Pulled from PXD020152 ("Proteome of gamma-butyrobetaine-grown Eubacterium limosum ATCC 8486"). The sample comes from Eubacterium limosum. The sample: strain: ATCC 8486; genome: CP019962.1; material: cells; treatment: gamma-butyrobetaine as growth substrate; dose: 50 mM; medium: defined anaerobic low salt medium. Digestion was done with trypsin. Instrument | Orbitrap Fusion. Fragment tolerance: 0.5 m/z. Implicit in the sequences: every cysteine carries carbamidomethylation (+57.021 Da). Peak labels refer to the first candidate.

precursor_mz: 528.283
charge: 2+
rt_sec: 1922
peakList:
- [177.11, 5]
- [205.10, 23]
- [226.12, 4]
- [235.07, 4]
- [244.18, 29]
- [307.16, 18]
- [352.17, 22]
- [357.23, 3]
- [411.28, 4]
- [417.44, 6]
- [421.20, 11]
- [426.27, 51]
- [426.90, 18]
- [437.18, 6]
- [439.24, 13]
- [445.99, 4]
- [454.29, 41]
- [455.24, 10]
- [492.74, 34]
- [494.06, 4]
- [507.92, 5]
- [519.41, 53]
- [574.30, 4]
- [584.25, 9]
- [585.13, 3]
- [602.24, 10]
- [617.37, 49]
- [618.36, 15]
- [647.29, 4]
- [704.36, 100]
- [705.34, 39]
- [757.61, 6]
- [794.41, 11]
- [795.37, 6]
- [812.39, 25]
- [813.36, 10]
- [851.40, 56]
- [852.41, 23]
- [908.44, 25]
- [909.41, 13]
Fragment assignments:
m/z 177.11: a2
m/z 205.10: b2
m/z 226.12: y2-H2O
m/z 244.18: y2
m/z 352.17: b3
m/z 357.23: y3
m/z 411.28: a4
m/z 421.20: b4-H2O
m/z 426.27: y7 2+
m/z 437.18: y4-NH3
m/z 439.24: b4
m/z 454.29: y4
m/z 455.24: y4 isotope
m/z 519.41: precursor-H2O 2+
m/z 574.30: a5
m/z 584.25: b5-H2O
m/z 585.13: b5-H2O isotope
m/z 602.24: b5
m/z 617.37: y5
m/z 618.36: y5 isotope
m/z 704.36: y6
m/z 705.34: y6 isotope
m/z 794.41: b7-H2O
m/z 812.39: b7
m/z 813.36: b7 isotope
m/z 851.40: y7
m/z 852.41: y7 isotope
m/z 908.44: y8
Proposed sequence: FGFSYPLPK 99%
Calculated monoisotopic mass: 1054.5488 Da
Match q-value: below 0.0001
Source protein: Indolepyruvate oxidoreductase subunit IorA (B2M23_17045, A0AAC9W4A9)
Location: 254-262
Taxon: Eubacterium limosum
Precursor neutral mass: 1054.551 Da
Order not fixed by the main ion series: P8-K9